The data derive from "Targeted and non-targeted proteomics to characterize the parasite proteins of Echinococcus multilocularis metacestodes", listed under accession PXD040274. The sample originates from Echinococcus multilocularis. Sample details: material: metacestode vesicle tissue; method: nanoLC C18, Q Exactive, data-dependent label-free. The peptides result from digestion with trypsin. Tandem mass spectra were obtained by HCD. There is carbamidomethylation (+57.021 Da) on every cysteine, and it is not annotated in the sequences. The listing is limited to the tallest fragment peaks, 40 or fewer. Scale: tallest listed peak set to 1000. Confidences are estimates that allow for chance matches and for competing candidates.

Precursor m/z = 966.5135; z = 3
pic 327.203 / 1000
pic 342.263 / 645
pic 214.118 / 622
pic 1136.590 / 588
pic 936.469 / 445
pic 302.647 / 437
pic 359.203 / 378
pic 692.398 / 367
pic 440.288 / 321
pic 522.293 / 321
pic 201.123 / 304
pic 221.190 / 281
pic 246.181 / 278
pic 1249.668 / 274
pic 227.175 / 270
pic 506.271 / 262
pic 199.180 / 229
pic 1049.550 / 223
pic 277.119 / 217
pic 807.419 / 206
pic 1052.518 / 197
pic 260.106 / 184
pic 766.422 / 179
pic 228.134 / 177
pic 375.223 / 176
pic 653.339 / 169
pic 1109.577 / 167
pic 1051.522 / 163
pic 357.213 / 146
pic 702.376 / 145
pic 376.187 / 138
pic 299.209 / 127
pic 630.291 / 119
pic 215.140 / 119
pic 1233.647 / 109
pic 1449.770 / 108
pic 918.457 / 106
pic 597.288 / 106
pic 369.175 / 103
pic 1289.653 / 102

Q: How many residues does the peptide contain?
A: Length: 27 residues.

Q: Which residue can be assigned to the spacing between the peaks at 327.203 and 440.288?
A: It works out to 113.085, which fits leucine or isoleucine (L/I) (residue mass 113.084).

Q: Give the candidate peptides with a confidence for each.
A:
1. NVLIFDLGGGTFDVSILSIEDGIFEVK	0.99

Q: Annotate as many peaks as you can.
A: 199.18 -> LI-CO internal, 201.12 -> SI internal, 214.12 -> b2, 227.18 -> LI internal, 228.13 -> LGG internal, 246.18 -> y2, 277.12 -> FE internal, 299.21 -> a3, 327.20 -> b3, 357.21 -> y3-H2O, 375.22 -> y3, 376.19 -> IFD internal, 440.29 -> b4, 522.29 -> y4, 692.40 -> y6, 702.38 -> b6, 766.42 -> y14-NH3^2, 807.42 -> y7, 918.46 -> y8-H2O, 936.47 -> y8, 1049.55 -> y9, 1136.59 -> y10, 1249.67 -> y11, 1449.77 -> y13

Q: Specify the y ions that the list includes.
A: y2, y3, y4, y6, y7, y8, y9, y10, y11 and y13.

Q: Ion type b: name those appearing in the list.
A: b2, b3, b4 and b6.

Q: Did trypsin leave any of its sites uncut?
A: None were missed.